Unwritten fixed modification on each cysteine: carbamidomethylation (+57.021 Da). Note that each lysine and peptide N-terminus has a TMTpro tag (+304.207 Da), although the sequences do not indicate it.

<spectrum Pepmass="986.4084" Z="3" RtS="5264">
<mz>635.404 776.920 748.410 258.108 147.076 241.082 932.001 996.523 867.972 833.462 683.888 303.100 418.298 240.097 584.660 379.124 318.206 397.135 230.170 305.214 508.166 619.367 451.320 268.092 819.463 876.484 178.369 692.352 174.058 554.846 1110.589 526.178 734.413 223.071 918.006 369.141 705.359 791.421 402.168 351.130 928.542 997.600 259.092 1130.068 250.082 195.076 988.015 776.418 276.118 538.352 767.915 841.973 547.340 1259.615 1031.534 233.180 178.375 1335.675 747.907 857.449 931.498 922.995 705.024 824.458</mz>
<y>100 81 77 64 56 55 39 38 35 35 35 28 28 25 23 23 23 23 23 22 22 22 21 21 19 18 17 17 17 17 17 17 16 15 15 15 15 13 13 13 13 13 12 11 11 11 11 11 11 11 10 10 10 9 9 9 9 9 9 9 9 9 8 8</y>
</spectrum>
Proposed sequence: LEKEEEEGIS(ph)QES(ph)S(ph)EEEQ - very high
Theoretical neutral mass: 2956.2050 Da
Matched intensity: 42%
Bond coverage: 10 of 17
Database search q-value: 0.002
Neutral mass: 2956.203 Da
Marked peaks: b8²⁺ at 776.920, b7²⁺ at 748.410, y2-H2O at 258.108, y1 at 147.076, b11-H3PO4²⁺ at 932.001, b12-H3PO4²⁺ at 996.523, b10-H3PO4²⁺ at 867.972, b9²⁺ at 833.462, b6²⁺ at 683.888, b1 at 418.298, tag ion at 305.214, b5²⁺ at 619.367, b4²⁺ at 554.846, y2-NH3 at 259.092, y2 at 276.118, b8-H2O²⁺ at 767.915, b2 at 547.340, b9-H2O²⁺ at 824.458

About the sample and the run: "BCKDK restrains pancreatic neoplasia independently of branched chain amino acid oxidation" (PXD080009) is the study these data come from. Taxonomy: Mus musculus. The sample: material: pancreas tissue; extract: phosphopeptide enrichment (Fe-NTA). Proteins were proteolysed with trypsin. Setup: Orbitrap Fusion Lumos, HCD.